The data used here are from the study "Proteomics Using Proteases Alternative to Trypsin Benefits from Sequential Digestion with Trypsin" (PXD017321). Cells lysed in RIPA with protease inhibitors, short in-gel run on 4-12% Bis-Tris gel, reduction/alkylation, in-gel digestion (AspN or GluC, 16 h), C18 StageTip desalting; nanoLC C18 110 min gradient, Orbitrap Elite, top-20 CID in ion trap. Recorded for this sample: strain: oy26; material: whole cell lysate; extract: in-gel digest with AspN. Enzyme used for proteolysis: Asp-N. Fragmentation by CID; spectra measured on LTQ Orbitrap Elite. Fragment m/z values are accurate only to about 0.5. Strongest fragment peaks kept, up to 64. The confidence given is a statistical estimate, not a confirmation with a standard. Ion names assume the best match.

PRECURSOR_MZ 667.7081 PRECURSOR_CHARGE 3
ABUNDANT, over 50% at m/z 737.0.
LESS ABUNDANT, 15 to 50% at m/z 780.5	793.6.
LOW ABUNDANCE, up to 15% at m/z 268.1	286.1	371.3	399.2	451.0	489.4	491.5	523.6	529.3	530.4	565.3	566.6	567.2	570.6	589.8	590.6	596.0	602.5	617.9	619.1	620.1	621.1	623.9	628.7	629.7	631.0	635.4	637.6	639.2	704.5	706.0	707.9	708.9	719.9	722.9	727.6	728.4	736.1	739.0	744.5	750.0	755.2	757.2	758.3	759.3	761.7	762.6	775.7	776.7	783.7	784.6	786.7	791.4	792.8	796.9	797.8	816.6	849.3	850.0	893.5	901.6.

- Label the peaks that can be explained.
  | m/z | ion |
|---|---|
| 399.2 | b4-H2O |
| 451.0 | y9++ |
| 596.0 | y18+++ |
| 602.5 | y6 |
| 629.7 | b12++ or y19+++ |
| 707.9 | y14++ |
| 744.5 | y8 |
| 893.5 | y18++ |

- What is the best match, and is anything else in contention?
  #1 DTSLLGTGKIDRAAIVSRAG, firm, 99%

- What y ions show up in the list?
  y6, y8, y9, y14 and y18.

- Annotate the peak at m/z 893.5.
  The peak at m/z 893.5 comes from y18++, that is, the last 18 residues (SLLGTGKIDRAAIVSRAG), charge 2+.